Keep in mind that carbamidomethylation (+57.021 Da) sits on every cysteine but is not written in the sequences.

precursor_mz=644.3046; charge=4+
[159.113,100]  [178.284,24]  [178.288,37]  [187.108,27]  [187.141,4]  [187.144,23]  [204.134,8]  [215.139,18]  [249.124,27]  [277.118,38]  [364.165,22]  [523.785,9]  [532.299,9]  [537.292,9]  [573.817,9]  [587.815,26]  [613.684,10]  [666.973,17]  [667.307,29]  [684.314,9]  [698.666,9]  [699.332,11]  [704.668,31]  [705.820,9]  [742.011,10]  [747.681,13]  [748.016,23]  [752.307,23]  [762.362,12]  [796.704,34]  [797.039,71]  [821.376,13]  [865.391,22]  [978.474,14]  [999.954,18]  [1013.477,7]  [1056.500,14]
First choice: SVFELTQQHHHDHLICLDCGK 0.99
Theoretical neutral mass: 2573.1904 Da; Error: -0.4 ppm; Explained intensity: 75%; Bond coverage: 11 of 20; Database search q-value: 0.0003; Observed mass: 2573.189 Da; Order taken from the database: S1-V2, T6-Q8, H11-H13, C16-D18, G20-K21
Ions assigned: 159.113 [a2]; 187.108 [b2]; 187.144 [int. LT-CO]; 204.134 [y2]; 215.139 [int. LT]; 249.124 [int. FE-CO]; 277.118 [int. FE]; 364.165 [y3]; 666.973 [y16^3]; 667.307 [y16^3 M+1]; 684.314 [y11^2]; 704.668 [y17^3]; 747.681 [y18^3]; 748.016 [y18^3 M+1]; 752.307 [y6]; 796.704 [y19^3]; 797.039 [y19^3 M+1]; 821.376 [y13^2]; 865.391 [y7]; 978.474 [y8]; 999.954 [y16^2]; 1056.500 [y17^2]

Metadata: The sample is from Escherichia coli. The proteins were cleaved with trypsin. Data acquired on Orbitrap Fusion Lumos.